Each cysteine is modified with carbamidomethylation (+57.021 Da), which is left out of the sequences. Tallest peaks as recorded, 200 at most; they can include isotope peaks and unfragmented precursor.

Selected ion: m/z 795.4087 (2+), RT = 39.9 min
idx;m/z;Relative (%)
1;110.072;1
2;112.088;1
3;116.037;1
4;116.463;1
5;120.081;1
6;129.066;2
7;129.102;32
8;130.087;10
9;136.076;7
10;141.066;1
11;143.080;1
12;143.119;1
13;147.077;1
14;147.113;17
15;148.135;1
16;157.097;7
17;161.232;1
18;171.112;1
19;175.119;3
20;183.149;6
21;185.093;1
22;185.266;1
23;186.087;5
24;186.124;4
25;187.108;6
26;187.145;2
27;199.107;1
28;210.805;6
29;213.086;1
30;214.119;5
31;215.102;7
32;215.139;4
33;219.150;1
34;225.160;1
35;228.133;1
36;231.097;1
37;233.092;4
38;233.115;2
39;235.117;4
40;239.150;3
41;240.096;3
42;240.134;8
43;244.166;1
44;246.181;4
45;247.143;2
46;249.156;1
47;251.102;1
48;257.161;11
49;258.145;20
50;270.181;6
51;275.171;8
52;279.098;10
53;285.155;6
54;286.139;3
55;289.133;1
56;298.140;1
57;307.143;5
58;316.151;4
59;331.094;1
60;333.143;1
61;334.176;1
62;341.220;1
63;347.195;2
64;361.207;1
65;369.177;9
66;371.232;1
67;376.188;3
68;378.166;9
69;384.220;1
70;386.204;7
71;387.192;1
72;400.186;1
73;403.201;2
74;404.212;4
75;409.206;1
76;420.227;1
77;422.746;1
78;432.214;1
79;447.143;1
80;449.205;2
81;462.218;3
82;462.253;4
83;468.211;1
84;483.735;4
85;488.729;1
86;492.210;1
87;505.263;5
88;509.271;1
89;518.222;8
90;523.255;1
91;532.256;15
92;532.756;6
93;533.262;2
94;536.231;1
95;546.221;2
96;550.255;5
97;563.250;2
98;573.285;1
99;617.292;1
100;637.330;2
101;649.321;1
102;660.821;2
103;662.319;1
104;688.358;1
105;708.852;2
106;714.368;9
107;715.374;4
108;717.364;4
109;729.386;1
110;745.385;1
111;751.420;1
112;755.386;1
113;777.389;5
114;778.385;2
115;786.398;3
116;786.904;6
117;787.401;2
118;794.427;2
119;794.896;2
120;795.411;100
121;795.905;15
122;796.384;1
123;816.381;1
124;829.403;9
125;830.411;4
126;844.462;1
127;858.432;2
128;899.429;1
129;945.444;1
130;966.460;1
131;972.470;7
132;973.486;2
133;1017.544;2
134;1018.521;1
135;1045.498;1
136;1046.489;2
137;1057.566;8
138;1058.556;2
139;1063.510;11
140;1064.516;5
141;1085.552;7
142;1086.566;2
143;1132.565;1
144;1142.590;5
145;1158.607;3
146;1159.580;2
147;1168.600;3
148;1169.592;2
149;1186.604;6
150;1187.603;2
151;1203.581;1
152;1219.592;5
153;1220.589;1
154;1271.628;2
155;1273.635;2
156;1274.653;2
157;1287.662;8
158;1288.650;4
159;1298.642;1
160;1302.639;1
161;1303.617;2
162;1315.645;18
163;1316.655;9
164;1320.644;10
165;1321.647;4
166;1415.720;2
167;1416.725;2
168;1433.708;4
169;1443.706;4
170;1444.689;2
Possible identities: {"GVITSDRENLTEQK": "confident"}
Calculated monoisotopic mass: 1588.8057 Da
Mass error: -1.8 ppm
Backbone bonds with an ion: 12 of 13
Interpreted peaks: 147.113 -> y1, 275.171 -> y2, 404.212 -> y3, 505.263 -> y4, 1017.544 -> y8, 509.271 -> y8++, 1132.565 -> y9, 1219.592 -> y10, 1320.644 -> y11, 660.821 -> y11++, 1433.708 -> y12, 717.364 -> y12++, 157.097 -> b2, 270.181 -> b3, 371.232 -> b4, 573.285 -> b6, 729.386 -> b7, 858.432 -> b8, 972.470 -> b9, 1085.552 -> b10, 1186.604 -> b11, 1315.645 -> b12, 1443.706 -> b13, 130.087 -> y1-NH3, 257.161 -> y2-H2O, 258.145 -> y2-NH3, 386.204 -> y3-H2O, 387.192 -> y3-NH3, 714.368 -> y6-H2O, 1302.639 -> y11-H2O, 1303.617 -> y11-NH3, 1415.720 -> y12-H2O, 708.852 -> y12-NH3++, 1168.600 -> b11-H2O, 649.321 -> b12-H2O++, 129.102 -> a2, 1057.566 -> a10, 1158.607 -> a11, 786.398 -> prec-H2O++, 786.904 -> prec-NH3++, 795.411 -> prec++, 187.145 -> int IT-CO, 213.086 -> int TE-H2O, 215.139 -> int IT, 228.133 -> int NL, 231.097 -> int TE, 112.088 -> immonium R-NH3, 715.374 -> y6-H2O isotope, 787.401 -> prec-NH3++ isotope, 1187.603 -> b11 isotope, 1220.589 -> y10 isotope, 1316.655 -> b12 isotope, 1321.647 -> y11 isotope, 1416.725 -> y12-H2O isotope

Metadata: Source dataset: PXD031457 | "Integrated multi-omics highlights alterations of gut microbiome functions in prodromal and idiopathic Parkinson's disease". Multi-omics study (metagenomics, metatranscriptomics, metabolomics and metaproteomics) of fecal microbiomes from people with Parkinson's disease, people with idiopathic REM sleep behaviour disorder (a prodrome of Parkinson's disease) and healthy controls. These runs are label-free metaproteomics of stool samples, aimed at functional differences of the gut microbiome between the groups. Conditions of this sample: organism: human gut metagenome; material: feces. Enzymatic digestion was performed using trypsin. Mass spectrometer used: Q Exactive HF.